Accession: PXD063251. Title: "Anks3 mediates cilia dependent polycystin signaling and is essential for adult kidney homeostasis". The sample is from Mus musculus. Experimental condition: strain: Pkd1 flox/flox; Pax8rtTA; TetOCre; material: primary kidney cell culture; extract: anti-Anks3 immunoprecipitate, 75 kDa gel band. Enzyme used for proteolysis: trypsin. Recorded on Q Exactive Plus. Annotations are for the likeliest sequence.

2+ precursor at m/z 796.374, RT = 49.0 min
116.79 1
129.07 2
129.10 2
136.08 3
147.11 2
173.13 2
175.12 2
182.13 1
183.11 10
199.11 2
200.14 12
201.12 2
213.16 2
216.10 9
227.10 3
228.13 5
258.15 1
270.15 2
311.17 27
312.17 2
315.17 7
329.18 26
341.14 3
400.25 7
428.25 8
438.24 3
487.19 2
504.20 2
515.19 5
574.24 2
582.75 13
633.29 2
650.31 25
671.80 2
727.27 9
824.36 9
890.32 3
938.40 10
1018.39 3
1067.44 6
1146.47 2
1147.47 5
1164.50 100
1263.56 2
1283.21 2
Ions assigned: 147.11 y1 +K | 438.24 y3 +YQ | 650.31 y5 +PD | 824.36 y6 +C[Propionamide] | 938.40 y7 +N | 1067.44 y8 +E | 1164.50 y9 +P | 582.75 y9++ | 1263.56 y10 +V | 201.12 b2 +LS | 329.18 b3 +Q | 428.25 b4 +V | 129.10 y1-H2O | 258.15 y2-NH3 | 633.29 y5-NH3 | 1146.47 y9-H2O | 1147.47 y9-NH3 | 574.24 y9-NH3++ | 183.11 b2-H2O | 311.17 b3-H2O | 173.13 a2 | 400.25 a4 | 199.11 internal PE-CO | 200.14 internal QV-CO | 216.10 internal SQ | 227.10 internal PE | 228.13 internal QV | 315.17 internal SQV | 341.14 internal PEN | 515.19 internal PENC[Propionamide] | 727.27 internal PENC[Propionamide]PD | 136.08 imm Y
Proposed sequence: LSQVPENC[Propionamide]PDYQK
Confidence: 0.90
Not ruled out: none close
Modifications: propionamide on C8; Elemental formula: C68H106N18O24S; Cleavages seen: 9 of 12; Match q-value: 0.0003; Measured neutral mass: 1590.733 Da; Residues the ladder does not order: L1-S2, P9-D10, Y11-Q12